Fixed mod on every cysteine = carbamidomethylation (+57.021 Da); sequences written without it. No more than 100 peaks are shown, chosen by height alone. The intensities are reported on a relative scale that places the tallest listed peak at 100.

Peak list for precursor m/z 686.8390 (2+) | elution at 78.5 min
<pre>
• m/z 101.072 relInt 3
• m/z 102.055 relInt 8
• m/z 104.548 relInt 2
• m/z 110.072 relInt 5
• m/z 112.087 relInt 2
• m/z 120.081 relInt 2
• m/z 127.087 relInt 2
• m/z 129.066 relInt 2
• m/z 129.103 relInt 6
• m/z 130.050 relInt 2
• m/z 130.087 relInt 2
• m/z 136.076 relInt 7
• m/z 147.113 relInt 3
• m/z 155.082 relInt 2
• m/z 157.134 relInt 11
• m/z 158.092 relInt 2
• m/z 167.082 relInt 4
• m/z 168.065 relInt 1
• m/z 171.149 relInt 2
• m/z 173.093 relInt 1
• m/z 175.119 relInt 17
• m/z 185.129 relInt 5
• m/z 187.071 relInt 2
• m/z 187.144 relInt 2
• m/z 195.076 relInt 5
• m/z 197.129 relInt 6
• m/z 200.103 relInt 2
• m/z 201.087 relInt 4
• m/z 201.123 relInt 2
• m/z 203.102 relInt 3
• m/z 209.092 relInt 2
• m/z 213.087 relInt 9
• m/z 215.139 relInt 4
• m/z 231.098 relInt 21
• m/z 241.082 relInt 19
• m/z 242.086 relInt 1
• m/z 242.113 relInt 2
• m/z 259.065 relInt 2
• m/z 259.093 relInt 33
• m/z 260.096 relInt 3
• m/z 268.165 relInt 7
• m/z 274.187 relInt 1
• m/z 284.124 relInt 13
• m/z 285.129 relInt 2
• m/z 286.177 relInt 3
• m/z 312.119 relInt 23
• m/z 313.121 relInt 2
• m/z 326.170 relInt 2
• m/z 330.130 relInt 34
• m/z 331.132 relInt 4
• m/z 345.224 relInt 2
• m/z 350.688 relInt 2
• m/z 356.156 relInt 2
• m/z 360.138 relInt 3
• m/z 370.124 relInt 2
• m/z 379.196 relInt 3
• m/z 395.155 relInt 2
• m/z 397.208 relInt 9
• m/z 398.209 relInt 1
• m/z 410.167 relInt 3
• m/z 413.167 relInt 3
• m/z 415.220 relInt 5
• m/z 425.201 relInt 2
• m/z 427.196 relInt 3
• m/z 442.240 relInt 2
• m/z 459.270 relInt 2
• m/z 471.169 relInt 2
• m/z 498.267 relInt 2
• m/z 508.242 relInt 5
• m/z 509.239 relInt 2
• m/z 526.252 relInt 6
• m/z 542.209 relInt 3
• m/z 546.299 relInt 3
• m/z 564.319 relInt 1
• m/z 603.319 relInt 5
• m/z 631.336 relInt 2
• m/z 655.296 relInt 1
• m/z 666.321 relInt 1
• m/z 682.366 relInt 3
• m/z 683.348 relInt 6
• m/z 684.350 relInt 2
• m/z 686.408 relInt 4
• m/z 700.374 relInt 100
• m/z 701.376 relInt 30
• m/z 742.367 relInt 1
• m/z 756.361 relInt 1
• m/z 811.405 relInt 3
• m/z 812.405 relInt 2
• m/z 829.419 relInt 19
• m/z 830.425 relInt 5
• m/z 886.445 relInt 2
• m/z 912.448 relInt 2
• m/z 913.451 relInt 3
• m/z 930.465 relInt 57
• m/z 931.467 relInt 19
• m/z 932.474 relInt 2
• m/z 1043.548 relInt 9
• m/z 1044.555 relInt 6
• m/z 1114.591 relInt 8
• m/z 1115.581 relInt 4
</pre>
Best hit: EEAITEPGSNAVR
Match confidence: 99%
Mods: none; Molecular formula: C56H93N17O23; Mass error: +0.3 ppm; Intensity explained: 81%; Bonds covered: 11 of 12; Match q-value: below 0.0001; Protein's organism: Bordetella bronchiseptica; Observed mass: 1371.663 Da; Order not fixed by the main ion series: none
Peak labels:
m/z 700.374: y7
m/z 930.465: y9
m/z 330.130: b3
m/z 259.093: b2
m/z 701.376: y7 M+1
m/z 312.119: b3-18
m/z 231.098: a2
m/z 241.082: b2-18
m/z 931.467: y9 M+1
m/z 829.419: y8
m/z 175.119: y1
m/z 284.124: int. EPG
m/z 157.134: int. AI-28
m/z 1043.548: y10
m/z 1114.591: y11
m/z 102.055: a1
m/z 268.165: int. AIT-18
m/z 683.348: y7-17
m/z 197.129: int. IT-18
m/z 526.252: b5-18
m/z 1044.555: y10 M+1
m/z 603.319: y6
m/z 185.129: int. AI
m/z 830.425: y8 M+1
m/z 415.220: int. EAIT
m/z 331.132: b3 M+1
m/z 201.087: int. EA
m/z 215.139: int. IT
m/z 286.177: int. AIT
m/z 260.096: b2 M+1
m/z 811.405: y8-18
m/z 427.196: int. PGSNA
m/z 546.299: y5
m/z 682.366: y7-18
m/z 912.448: y9-18
m/z 425.201: b4-18
m/z 155.082: int. PG
m/z 187.144: int. IT-28
m/z 158.092: y1-17
m/z 932.474: y9 M+2
m/z 127.087: int. PG-28
m/z 345.224: y3
m/z 356.156: int. PGSN
m/z 313.121: b3-18 M+1
m/z 285.129: int. EPG M+1
m/z 112.087: R-17 immonium
m/z 812.405: y8-18 M+1
m/z 459.270: y4
m/z 350.688: y7(2+)
m/z 242.113: int. PGS
m/z 684.350: y7-17 M+1
m/z 442.240: y4-17
m/z 173.093: int. EA-28
m/z 242.086: b2-18 M+1
m/z 655.296: b6-18
m/z 274.187: y2

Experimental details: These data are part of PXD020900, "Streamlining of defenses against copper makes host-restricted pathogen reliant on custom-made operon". Organism(s): Bordetella bronchiseptica. Sample details: material: cells; medium: Stainer-Scholte medium. Peptides were produced with trypsin as the protease. Instrument for these spectra: Q Exactive.